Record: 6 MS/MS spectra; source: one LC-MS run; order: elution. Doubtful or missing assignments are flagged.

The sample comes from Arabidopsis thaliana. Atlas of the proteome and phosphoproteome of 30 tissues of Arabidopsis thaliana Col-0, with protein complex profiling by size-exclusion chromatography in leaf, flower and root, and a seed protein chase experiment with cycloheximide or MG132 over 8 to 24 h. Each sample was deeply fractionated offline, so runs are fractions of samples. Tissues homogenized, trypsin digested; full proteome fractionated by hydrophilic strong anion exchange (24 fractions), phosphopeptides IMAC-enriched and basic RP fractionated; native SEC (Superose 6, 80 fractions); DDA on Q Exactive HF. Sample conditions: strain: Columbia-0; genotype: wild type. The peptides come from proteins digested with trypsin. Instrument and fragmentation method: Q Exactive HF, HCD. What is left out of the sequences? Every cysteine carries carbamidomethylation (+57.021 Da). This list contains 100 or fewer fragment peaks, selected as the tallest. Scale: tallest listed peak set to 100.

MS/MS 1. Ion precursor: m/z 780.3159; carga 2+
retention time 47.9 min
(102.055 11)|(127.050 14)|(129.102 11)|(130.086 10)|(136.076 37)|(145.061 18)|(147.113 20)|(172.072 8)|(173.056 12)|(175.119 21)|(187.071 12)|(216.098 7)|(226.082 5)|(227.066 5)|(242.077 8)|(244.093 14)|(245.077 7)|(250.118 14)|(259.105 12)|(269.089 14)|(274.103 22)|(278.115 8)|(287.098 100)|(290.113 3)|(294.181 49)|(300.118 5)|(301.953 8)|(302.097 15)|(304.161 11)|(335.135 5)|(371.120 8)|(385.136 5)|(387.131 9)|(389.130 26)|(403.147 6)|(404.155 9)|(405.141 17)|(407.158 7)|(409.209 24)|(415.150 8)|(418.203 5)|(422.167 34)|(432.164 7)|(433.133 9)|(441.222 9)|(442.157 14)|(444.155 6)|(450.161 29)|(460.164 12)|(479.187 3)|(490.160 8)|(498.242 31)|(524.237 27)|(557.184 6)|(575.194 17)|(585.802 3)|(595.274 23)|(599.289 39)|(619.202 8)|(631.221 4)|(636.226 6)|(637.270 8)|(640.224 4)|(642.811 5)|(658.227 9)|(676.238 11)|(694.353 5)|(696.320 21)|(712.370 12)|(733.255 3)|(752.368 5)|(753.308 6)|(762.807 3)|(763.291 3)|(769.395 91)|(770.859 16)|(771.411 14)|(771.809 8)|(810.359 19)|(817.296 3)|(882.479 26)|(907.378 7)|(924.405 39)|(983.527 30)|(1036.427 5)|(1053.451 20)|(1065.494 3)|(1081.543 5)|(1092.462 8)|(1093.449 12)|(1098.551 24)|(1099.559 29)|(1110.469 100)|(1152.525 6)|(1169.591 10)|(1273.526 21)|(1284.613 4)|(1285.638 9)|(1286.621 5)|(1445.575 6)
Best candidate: N[Deamidated]GNYGENNTADDFK
Posterior probability: 0.60
Also possible: NGN[Deamidated]YGENNTADDFK, 0.40
Fragment assignments for the leading candidate:
102.055: imm(E)
129.102: y1-H2O
130.086: y1-NH3
136.076: imm(Y)
145.061: a2
147.113: y1
172.072: int GN
173.056: b2
187.071: int GE
216.098: int NT
226.082: int EN-H2O
244.093: int EN
250.118: int NY-CO
259.105: a3
269.089: b3-H2O
278.115: int NY
287.098: b3
294.181: y2
302.097: int ADD
335.135: int GNY
403.147: int TADD
409.209: y3
422.167: a4
433.133: b4-NH3
450.161: b4
490.160: b5-NH3
524.237: y4
595.274: y5
619.202: b6-NH3
636.226: b6
637.270: y11^2
696.320: y6
771.809: precursor-NH3^2
810.359: y7
907.378: y8-NH3
924.405: y8
1036.427: y9-NH3
1053.451: y9
1092.462: y10-H2O
1093.449: y10-NH3
1110.469: y10
1273.526: y11

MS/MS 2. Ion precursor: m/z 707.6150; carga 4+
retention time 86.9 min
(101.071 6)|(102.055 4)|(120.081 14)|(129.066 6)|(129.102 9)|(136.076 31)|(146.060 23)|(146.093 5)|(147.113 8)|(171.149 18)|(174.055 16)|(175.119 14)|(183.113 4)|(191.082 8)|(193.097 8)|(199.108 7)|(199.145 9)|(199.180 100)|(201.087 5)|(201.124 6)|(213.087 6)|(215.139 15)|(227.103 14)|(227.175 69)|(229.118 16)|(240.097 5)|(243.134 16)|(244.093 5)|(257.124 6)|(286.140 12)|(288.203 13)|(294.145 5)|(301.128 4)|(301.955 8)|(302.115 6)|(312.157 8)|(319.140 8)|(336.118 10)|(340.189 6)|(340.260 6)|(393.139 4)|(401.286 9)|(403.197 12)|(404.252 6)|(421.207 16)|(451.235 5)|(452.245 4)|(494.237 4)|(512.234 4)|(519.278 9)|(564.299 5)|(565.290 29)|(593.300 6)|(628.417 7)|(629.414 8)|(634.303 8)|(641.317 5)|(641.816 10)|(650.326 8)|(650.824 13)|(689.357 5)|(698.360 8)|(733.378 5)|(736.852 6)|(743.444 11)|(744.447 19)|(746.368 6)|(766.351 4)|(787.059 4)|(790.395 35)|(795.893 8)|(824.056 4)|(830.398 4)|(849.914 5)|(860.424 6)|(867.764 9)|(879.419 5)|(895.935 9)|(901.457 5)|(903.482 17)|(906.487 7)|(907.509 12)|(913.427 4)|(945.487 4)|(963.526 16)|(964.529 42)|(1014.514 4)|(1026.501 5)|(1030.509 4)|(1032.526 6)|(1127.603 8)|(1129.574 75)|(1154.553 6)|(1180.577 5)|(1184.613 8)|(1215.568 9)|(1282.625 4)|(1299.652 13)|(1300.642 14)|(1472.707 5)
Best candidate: ILLENGQSHLFQQW[Trp->Kynurenin]PELGVDDKEK
Posterior probability: 0.80
Also possible: n/a
Fragment assignments:
101.071: imm(Q)
102.055: imm(E)
120.081: imm(F)
129.102: y1-H2O
147.113: y1
199.180: a2
227.175: b2
340.189: int PEL
340.260: b3
404.252: y3
452.245: y8^2
519.278: y4
565.290: y10^2
634.303: y5
733.378: y6
787.059: y20^3
790.395: y7
867.764: y22^3
903.482: y8
1014.514: y9-H2O
1030.509: y17^2
1032.526: y9
1129.574: y10

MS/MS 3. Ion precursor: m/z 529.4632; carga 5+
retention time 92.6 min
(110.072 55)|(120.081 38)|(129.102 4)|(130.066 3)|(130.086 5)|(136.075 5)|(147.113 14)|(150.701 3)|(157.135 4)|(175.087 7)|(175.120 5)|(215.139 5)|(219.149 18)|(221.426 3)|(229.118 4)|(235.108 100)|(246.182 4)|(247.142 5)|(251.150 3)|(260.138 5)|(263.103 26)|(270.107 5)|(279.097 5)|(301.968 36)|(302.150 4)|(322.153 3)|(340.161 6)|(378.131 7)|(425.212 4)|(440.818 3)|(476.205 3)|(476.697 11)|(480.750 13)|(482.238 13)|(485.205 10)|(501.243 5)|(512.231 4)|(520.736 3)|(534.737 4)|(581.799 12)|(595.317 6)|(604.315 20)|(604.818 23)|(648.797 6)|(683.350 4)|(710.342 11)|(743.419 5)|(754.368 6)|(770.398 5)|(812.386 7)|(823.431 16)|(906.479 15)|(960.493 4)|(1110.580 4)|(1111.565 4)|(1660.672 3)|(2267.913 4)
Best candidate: QESDRHTDVLDAITTHLDIGSYR via the M+1 peak
Posterior probability: 0.99
Also possible: n/a
Theoretical neutral mass: 2641.2732 Da
Order not fixed by the main ion series: Q1-D8, L10-D11, A12-I13, S21-Y22
Fragment assignments:
110.072: imm(H)
136.075: imm(Y)
175.120: y1
322.153: int TTH-H2O
340.161: int TTH
425.212: y3
476.205: b8-H2O^2
476.697: b8-NH3^2
480.750: y8^2
482.238: y4
485.205: b8^2
534.737: b9^2
581.799: y10^2
595.317: y5
648.797: b11^2
710.342: y6
823.431: y7
960.493: y8

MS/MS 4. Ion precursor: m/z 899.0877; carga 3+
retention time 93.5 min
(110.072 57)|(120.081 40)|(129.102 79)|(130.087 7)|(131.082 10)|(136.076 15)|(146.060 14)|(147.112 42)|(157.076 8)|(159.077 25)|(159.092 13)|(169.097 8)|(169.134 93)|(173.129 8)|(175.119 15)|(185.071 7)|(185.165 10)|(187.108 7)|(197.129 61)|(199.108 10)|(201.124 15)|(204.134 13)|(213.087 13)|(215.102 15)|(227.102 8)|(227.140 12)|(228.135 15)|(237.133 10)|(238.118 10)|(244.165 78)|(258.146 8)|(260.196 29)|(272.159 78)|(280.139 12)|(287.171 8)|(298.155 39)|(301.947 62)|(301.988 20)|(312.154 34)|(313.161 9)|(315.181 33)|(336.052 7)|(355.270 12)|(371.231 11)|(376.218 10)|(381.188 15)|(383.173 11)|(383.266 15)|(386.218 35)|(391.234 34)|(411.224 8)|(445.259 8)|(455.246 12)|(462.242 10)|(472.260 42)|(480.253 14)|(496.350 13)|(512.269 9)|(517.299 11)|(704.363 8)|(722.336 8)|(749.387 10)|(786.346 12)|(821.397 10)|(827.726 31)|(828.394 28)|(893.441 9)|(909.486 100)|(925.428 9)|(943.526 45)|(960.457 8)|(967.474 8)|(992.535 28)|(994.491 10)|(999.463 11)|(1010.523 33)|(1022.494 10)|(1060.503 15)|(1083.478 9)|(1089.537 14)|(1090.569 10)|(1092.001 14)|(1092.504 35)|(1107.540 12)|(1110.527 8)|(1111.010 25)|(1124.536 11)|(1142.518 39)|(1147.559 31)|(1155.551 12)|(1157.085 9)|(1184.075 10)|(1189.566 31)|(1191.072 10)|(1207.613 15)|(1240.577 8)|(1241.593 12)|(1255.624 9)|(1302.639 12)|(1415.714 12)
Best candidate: VDPVTGEM[Oxidation]FTFGYSHTPPYLTYR via the M+1 peak
Posterior probability: 0.75
Also possible: n/a
Fragment assignments:
110.072: imm(H)
120.081: imm(F)
136.076: imm(Y)
175.119: y1
187.108: a2
215.102: b2
258.146: int VTG
312.154: b3
411.224: b4
455.246: y7^2
512.269: b5
909.486: y7
1010.523: y8
1083.478: y18-NH3^2
1092.001: y18^2
1092.504: y18^2+i
1110.527: y19-CH4SO^2
1142.518: y19^2

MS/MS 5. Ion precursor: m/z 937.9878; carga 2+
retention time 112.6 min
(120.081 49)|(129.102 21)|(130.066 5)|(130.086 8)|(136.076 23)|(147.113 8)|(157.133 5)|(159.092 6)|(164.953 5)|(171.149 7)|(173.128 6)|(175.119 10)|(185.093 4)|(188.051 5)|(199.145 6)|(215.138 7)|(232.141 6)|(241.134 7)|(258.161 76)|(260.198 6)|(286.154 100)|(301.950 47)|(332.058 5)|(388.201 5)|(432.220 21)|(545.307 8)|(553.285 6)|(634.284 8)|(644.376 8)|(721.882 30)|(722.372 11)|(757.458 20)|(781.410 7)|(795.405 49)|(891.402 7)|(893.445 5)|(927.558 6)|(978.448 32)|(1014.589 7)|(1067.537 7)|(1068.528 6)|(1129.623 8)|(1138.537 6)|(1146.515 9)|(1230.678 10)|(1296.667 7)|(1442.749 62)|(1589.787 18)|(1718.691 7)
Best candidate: WVFPDTN[Deamidated]SGIIVLAEGR
Posterior probability: 0.99
Also possible: n/a
Theoretical neutral mass: 1873.9574 Da
Order not fixed by the main ion series: W1-V2, P4-D5, G9-I10, A14-E15
Fragment assignments:
120.081: imm(F)
159.092: imm(W)
175.119: y1
232.141: y2
258.161: a2
286.154: b2
432.220: y4
545.307: y5
644.376: y6
721.882: y14^2
757.458: y7
795.405: y15^2
927.558: y9
1014.589: y10
1129.623: y11
1230.678: y12
1442.749: y14
1589.787: y15

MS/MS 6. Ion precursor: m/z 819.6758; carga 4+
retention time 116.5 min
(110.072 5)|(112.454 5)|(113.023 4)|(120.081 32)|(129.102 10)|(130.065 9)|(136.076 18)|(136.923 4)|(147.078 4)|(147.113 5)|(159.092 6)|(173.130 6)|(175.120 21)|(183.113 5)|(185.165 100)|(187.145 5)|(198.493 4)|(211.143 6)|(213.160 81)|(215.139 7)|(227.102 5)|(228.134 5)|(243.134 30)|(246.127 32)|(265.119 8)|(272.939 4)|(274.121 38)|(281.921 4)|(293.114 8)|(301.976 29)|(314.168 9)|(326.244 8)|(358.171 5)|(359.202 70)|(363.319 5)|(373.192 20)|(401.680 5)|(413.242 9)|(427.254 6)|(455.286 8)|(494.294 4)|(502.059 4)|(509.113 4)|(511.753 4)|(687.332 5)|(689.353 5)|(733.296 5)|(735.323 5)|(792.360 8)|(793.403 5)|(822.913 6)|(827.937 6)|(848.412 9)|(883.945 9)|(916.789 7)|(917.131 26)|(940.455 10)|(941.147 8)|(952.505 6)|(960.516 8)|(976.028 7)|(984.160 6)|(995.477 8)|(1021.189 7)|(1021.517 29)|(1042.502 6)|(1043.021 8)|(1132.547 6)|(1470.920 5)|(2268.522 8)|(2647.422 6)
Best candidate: VILEAPLYDKDCVLGSILAAHFLSSSDPSR via the M+2 peak
Posterior probability: 0.90
Also possible: n/a
Theoretical neutral mass: 3272.6751 Da
Order not fixed by the main ion series: V1-I2, P6-L14, G15-A20, S24-D27, P28-S29
Fragment assignments:
110.072: imm(H)
120.081: imm(F)
136.076: imm(Y)
175.120: y1
185.165: a2
211.143: int PL
213.160: b2
215.139: int LE-CO
243.134: int LE
314.168: int LEA
326.244: b3
359.202: y3
373.192: int CVL
427.254: int ILEA
455.286: b4
735.323: y7
822.913: y16^2
848.412: y8
916.789: y25^3
917.131: y25^3+i
940.455: y26^3
995.477: y9
1021.189: y28^3
1021.517: y28^3+i
1132.547: y10